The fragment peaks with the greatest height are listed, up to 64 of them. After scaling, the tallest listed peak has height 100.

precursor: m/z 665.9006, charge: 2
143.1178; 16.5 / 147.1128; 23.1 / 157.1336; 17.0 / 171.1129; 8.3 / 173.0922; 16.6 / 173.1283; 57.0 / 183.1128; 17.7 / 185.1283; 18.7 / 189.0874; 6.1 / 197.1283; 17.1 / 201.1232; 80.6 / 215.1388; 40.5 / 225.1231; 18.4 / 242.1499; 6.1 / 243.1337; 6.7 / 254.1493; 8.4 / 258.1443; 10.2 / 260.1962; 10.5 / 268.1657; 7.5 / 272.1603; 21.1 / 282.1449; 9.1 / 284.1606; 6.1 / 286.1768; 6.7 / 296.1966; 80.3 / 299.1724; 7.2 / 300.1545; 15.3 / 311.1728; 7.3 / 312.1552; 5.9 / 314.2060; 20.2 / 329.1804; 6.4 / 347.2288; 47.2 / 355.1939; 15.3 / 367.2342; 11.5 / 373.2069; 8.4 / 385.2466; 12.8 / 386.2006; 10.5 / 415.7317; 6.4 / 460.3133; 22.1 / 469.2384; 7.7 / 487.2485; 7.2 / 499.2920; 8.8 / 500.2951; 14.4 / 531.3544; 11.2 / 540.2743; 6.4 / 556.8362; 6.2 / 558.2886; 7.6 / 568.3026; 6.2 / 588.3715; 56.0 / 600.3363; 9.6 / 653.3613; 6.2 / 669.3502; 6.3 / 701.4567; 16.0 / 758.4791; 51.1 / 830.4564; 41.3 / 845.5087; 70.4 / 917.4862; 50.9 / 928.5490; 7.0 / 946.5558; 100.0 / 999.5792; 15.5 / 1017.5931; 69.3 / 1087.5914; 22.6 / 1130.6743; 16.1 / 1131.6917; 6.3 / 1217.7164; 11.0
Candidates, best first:
  LSLATSGIGAISLK | 0.99
Molecular formula: C59H107N15O19; Calculated monoisotopic mass: 1329.7868 Da; Intensity explained: 74%; Cleavages seen: 13 of 13; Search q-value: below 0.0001
Assigned peaks:
- 143.1178: int. GI-CO
- 147.1128: y1
- 157.1336: int. LA-CO
- 171.1129: int. GI
- 173.0922: int. AT
- 173.1283: a2
- 183.1128: b2-H2O
- 185.1283: int. LA
- 189.0874: int. TS
- 201.1232: b2
- 242.1499: int. IGA
- 254.1493: int. SLA-H2O
- 258.1443: int. SGI
- 260.1962: y2
- 268.1657: int. LAT-H2O
- 272.1603: int. SLA
- 286.1768: int. LAT
- 296.1966: b3-H2O
- 299.1724: int. GIGA
- 314.2060: b3
- 329.1804: int. GAIS
- 347.2288: y3
- 367.2342: b4-H2O
- 373.2069: int. SLAT
- 385.2466: b4
- 460.3133: y4
- 500.2951: y11-H2O++
- 531.3544: y5
- 556.8362: y12-H2O++
- 588.3715: y6
- 701.4567: y7
- 758.4791: y8
- 845.5087: y9
- 928.5490: y10-H2O
- 946.5558: y10
- 999.5792: y11-H2O
- 1017.5931: y11
- 1130.6743: y12
- 1217.7164: y13
Probable second peptide in the scan: EIGISPTALLC(+57.02)R [z=2] - b2 243.1337, b3 300.1545, y7 830.4564, y8 917.4862, y10 1087.5914

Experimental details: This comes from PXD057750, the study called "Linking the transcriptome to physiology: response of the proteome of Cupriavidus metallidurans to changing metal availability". Sample organism: Cupriavidus metallidurans CH34. Ultrasonication, ultracentrifugation into soluble and membrane fractions, SP3 digestion with trypsin/Lys-C, C18 cleanup; 180 min nanoLC gradient, Orbitrap Exploris 480 with FAIMS, label-free. Sample conditions: medium: Tris-buffered mineral salt medium with sodium gluconate. The digest was prepared with trypsin. Fragment spectra were generated by HCD and measured on Orbitrap Exploris 480.